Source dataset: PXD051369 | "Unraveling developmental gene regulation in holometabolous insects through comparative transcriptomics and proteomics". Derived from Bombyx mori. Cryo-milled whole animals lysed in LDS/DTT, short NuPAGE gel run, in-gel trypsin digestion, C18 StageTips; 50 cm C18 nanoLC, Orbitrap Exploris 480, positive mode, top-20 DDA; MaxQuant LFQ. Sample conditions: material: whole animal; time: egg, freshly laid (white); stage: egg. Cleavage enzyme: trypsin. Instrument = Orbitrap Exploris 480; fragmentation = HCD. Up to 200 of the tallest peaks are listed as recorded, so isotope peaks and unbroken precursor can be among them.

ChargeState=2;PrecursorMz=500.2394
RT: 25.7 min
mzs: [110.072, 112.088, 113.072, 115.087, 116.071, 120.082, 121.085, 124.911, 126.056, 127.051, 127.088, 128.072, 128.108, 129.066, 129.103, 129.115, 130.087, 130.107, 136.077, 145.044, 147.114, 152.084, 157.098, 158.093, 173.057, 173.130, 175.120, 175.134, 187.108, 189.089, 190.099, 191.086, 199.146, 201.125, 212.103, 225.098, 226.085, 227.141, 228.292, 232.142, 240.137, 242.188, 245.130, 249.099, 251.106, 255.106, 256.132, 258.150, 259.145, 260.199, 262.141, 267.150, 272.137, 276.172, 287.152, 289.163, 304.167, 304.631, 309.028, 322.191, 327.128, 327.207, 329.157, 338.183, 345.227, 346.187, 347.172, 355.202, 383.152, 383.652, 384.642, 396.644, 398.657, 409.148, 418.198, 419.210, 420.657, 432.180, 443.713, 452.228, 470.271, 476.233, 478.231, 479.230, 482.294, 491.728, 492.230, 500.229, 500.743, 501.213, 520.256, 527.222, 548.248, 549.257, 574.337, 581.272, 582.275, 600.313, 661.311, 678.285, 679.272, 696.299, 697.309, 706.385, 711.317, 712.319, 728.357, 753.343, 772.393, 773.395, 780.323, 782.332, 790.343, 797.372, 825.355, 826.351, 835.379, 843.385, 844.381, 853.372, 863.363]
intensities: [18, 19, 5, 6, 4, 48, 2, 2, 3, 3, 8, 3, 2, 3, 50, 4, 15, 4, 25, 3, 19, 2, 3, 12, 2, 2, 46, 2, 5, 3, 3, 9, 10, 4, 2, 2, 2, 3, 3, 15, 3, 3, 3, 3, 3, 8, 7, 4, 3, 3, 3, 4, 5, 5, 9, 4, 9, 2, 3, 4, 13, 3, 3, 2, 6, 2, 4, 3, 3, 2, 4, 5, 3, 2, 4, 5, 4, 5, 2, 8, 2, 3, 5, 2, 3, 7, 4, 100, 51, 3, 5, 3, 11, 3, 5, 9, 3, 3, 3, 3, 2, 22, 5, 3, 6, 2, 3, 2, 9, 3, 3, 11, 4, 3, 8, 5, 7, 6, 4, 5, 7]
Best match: FRDEYNR (confident)
Chemical formula: C43H62N14O14
Precursor mass error: +7.3 ppm
Backbone bonds with an ion: 5 of 6
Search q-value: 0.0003
Observed mass: 998.464 Da
Peak identities: 112.09 = immonium R-NH3, 120.08 = immonium F, 121.09 = immonium F isotope, 129.12 = immonium R, 136.08 = immonium Y, 158.09 = y1-NH3, 175.12 = y1, 272.14 = y2-NH3, 287.15 = b2-NH3, 289.16 = y2, 418.20 = y6-NH3²⁺, 419.21 = b3, 452.23 = y3, 491.73 = p-NH3²⁺, 492.23 = p-NH3²⁺ isotope, 520.26 = a4, 548.25 = b4, 549.26 = b4 isotope, 581.27 = y4, 582.28 = y4 isotope, 678.29 = y5-H2O, 679.27 = y5-NH3, 696.30 = y5, 697.31 = y5 isotope, 711.32 = b5, 712.32 = b5 isotope, 825.36 = b6, 835.38 = y6-NH3